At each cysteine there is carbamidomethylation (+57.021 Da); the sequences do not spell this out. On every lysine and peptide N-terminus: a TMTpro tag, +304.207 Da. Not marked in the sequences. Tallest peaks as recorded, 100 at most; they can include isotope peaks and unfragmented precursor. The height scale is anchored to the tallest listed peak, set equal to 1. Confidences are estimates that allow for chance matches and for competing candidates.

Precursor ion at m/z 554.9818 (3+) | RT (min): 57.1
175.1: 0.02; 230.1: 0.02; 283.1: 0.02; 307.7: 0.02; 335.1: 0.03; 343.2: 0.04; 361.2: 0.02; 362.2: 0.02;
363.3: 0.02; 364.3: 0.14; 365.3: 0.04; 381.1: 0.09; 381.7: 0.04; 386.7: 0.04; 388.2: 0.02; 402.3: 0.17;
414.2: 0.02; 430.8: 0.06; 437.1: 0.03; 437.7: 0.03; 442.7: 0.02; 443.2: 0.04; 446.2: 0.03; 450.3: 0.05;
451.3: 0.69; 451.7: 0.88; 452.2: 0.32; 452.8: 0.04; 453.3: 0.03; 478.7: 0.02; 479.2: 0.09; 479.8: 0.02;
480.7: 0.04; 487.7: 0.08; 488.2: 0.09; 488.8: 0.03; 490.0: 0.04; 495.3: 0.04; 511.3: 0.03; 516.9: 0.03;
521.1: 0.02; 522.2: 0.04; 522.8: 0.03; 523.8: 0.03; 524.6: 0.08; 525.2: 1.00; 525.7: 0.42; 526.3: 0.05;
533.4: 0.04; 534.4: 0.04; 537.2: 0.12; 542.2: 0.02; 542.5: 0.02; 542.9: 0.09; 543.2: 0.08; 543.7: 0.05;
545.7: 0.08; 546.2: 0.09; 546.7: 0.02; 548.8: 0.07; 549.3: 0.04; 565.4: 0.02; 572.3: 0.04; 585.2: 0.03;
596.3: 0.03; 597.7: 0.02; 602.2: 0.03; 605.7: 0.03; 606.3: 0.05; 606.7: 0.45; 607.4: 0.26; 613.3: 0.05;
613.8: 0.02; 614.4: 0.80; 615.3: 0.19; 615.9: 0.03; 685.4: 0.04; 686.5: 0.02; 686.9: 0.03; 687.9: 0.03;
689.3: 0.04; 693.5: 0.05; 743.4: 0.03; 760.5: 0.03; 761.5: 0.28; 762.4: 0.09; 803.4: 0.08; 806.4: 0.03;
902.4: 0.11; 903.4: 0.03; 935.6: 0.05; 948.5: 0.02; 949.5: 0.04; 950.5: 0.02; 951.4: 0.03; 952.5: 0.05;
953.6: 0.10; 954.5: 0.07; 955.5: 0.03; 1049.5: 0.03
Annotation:
- 451.3: y1+
- 614.4: y2+
- 761.5: y3+
- 381.1: y3++
- 803.4: b5+
- 402.3: b5++
- 902.4: b6+
- 451.7: b6++
- 1049.5: b7+
- 525.2: b7++
- 606.7: b8++
- 364.3: a1+
- 615.3: y2+ isotope
- 762.4: y3+ isotope
- 903.4: b6+ isotope
Peptide: SEGPQVFYK (near certain)
Calculated mass: 1661.9274 Da
Intensity explained: 54%
Backbone bonds with an ion: 4 of 8
Taxon: Homo sapiens
Measured neutral mass: 1661.924 Da
Order taken from the database: S1-Q5

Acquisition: The sample derives from Homo sapiens. Chemical proteomic (activity-based protein profiling) study of bicyclopyrrolidine acrylamide stereoprobes to find proteins they engage stereoselectively in human cancer cells, leading to a TRMT112 ligand that acts only in the METTL5 complex. These runs are fractions of one TMT multiplex from protein-directed ABPP in Ramos cells pretreated with non-alkyne competitors or DMSO and then with stereomatched alkyne probes. Recorded for this sample: strain: Ramos; material: cells; extract: streptavidin enrichment of probe-labelled proteins (protein-directed ABPP); method: TMT multiplex, MS3, Orbitrap; multiplexed conditions: DMSO or competitors FWG-1A, FWG-1B, FWG-2A, FWG-2B (50 µM, 3 h) followed by alkyne probes FWG-3A, FWG-3B, FWG-4A, FWG-4B (10 µM, 1 h); fraction: 08. Enzyme: trypsin. Fragment ions were generated by CID. Fragment tolerance: 0.5 m/z.